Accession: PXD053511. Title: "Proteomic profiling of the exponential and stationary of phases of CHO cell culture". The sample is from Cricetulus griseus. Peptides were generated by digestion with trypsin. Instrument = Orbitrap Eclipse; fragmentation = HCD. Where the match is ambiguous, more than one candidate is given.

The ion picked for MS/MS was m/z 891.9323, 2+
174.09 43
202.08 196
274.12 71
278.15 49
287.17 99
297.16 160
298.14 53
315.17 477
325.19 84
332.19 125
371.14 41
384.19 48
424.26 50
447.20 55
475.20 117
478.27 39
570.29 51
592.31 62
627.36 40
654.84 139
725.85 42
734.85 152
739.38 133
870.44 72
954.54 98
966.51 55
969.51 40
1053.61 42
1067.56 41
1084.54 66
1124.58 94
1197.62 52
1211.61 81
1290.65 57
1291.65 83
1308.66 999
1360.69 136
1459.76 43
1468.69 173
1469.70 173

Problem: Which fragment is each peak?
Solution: 174.09 (a2), 202.08 (b2), 274.12 (int(LC[Carbamidomethyl])), 278.15 (y2), 287.17 (a3), 297.16 (b3-H2O), 298.14 (b3-NH3), 315.17 (b3), 447.20 (a4), 475.20 (b4), 478.27 (y4), 570.29 (int(PSGTNI)), 592.31 (y5), 654.84 (y12^2), 725.85 (y13-H2O^2), 734.85 (y13^2), 739.38 (y6), 966.51 (y8), 1067.56 (y9), 1124.58 (y10), 1211.61 (y11), 1290.65 (y12-H2O), 1291.65 (y12-NH3), 1308.66 (y12), 1468.69 (y13), 1469.70 (y13 13C)

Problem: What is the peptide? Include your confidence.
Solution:
* NSLC[Carbamidomethyl]PSGTNIFNSLMK | very high
Probably mixed in: NPLVYLDVGADGQPLGR (2+, m/z 892.47): 325.19 (b3), 424.26 (b4), 627.36 (y6), 870.44 (y9), 969.51 (y10), 1084.54 (y11), 1197.62 (y12), 1360.69 (y13), 1459.76 (y14)